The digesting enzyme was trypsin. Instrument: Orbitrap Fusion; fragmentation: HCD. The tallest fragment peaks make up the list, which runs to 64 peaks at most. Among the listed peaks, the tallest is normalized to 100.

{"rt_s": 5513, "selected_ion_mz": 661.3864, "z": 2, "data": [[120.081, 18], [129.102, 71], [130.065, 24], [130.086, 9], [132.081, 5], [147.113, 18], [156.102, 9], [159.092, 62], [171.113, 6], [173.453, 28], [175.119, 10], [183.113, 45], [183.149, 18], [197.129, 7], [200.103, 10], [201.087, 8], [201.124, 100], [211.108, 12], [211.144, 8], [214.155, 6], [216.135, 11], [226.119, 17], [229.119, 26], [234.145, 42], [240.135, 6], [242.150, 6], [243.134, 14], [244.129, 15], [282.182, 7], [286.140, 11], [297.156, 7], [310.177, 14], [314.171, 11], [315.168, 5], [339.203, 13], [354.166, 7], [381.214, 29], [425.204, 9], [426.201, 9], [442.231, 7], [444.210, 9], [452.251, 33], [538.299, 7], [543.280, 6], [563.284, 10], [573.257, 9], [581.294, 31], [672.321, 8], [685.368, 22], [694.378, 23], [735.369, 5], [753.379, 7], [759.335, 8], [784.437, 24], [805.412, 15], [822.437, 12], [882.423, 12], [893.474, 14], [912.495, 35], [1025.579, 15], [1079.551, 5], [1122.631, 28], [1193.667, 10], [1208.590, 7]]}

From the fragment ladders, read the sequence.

The neutral mass of the precursor (m/z 661.3864, 2+) is 1320.758 Da.

Stepping through the y ions from the C-terminus, beginning from water plus a proton (19.018):
y1 175.119: +156.101 = R
y(n) 538.299: +363.180 = a stretch that the mass alone does not identify
y(n) 685.368: +147.069 = F
y(n) 784.437: +99.069 = V
y(n) 912.495: +128.058 = Q
y(n) 1025.579: +113.084 = L/I
y(n) 1122.631: +97.052 = P
y(n) 1193.667: +71.036 = A
Interval from the last y ion to the full peptide (MH+): 128.10 = K

From these steps alone: KAPLQVF(363.180 Da)R. L = Leu or Ile.

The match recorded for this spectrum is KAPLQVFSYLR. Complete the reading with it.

363.180: SYL, 363.179 by calculation
Total: 1320.755 Da calculated, 1320.758 Da from the precursor.

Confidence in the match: 99%
Identified fragments: 175.119: y1 +R, 538.299: y4 +SYL, 685.368: y5 +F, 784.437: y6 +V, 912.495: y7 +Q, 1025.579: y8 +L, 1122.631: y9 +P, 1193.667: y10 +A, 183.113: b2-NH3, 120.081: imm. F
Likely interfering peptide: EVVADKEEWAQIEAFSK, 3+, precursor 660.33. Ions: 147.113: y1, 229.119: b2, 234.145: y2, 381.214: y3, 452.251: y4, 581.294: y5, 694.378: y6, 822.437: y7, 893.474: y8, 1079.551: y9, 1208.590: y10